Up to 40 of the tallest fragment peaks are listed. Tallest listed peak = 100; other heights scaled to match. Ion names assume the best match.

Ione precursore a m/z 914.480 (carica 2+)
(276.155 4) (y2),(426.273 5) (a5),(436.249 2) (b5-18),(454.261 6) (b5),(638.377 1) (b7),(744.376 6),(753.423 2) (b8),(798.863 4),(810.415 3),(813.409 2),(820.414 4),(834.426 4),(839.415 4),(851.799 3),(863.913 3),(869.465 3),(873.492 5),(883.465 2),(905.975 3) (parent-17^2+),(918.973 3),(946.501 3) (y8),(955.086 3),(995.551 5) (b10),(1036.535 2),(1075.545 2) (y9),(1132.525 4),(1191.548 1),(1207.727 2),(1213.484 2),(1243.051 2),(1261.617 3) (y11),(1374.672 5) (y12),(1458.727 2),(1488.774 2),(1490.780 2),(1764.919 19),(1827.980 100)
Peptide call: SGPVILADEIKNPAM[Oxidation]EK
Match probability: 90%
Calculated monoisotopic mass: 1826.9448 Da | Matched intensity: 18% | Cleavages seen: 7 of 16 | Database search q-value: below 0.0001 | From protein: Arfaptin-1 (ARFIP1, P53367) | Taxon: Homo sapiens | Residues the ladder does not order: S1-I5, K11-M15, E16-K17

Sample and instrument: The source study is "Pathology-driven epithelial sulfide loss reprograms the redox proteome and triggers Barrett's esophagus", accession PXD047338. Species: Homo sapiens. Sample conditions: material: esophageal biopsy. The protein sample was treated with trypsin for digestion. Acquisition instrument: timsTOF Pro 2.